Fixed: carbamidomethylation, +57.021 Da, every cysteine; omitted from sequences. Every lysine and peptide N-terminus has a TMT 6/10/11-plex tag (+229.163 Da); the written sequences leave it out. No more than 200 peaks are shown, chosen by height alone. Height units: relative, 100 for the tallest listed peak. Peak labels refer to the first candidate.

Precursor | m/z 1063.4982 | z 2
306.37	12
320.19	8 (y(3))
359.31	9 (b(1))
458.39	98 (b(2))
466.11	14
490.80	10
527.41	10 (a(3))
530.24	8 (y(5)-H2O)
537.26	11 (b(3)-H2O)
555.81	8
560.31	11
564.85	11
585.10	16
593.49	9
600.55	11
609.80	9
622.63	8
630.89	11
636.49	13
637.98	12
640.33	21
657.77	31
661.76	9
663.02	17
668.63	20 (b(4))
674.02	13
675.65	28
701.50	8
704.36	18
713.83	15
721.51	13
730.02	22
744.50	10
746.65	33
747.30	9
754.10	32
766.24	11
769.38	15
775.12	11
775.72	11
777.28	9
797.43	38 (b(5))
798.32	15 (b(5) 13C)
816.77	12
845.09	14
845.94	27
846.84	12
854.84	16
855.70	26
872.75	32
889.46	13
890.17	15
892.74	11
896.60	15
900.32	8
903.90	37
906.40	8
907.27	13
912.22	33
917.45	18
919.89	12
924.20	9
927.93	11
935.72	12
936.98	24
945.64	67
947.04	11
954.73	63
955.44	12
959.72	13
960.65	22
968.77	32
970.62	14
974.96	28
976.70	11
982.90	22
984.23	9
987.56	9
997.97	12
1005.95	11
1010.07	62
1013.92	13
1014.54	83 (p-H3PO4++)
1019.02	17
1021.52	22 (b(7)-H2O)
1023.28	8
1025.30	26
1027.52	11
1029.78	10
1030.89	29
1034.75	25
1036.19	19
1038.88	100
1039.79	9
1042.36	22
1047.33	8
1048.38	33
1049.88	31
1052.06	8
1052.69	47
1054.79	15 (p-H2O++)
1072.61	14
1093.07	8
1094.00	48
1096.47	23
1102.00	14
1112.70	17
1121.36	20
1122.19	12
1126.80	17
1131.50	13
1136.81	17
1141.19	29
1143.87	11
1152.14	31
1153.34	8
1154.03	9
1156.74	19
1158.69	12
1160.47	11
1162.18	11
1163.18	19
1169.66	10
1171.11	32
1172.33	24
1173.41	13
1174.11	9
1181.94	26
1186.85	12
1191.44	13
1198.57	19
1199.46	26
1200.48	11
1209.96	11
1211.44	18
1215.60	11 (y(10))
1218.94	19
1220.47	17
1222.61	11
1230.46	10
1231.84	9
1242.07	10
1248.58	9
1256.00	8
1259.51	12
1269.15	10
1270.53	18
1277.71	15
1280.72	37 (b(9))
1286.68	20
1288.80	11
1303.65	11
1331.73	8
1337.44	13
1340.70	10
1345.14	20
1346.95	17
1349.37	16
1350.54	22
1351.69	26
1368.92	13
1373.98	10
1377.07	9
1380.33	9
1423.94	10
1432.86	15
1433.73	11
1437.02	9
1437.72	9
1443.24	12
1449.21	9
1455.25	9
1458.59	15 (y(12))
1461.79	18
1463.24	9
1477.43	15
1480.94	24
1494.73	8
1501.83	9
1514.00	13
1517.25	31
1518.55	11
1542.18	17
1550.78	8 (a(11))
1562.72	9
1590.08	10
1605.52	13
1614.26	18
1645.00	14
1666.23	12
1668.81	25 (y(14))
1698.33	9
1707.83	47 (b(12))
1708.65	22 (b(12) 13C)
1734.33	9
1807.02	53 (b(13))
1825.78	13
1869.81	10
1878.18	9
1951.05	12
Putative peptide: EVPLENQLQS(+79.97)MEVTEA (prob. 99%)
Theoretical neutral mass: 2124.9853 Da
Mass error: -1.6 ppm
Matched intensity: 16%
Cleavages seen: 8 of 15
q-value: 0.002
From protein: Serine--tRNA ligase, cytoplasmic (Sars1, P26638)
Species: Mus musculus
Residues whose order the peaks leave open: P3-L4, Q7-Q9, S10-E12, T14-A16

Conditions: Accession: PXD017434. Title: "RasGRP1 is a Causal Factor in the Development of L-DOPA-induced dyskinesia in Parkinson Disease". The material is from Mus musculus. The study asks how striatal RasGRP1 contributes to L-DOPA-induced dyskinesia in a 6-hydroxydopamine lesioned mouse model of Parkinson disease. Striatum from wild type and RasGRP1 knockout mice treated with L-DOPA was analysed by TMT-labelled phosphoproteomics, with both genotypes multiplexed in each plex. For digestion, trypsin was used. Precursors were fragmented using CID; instrument: Orbitrap Fusion. Fragment tolerance: 0.5 m/z.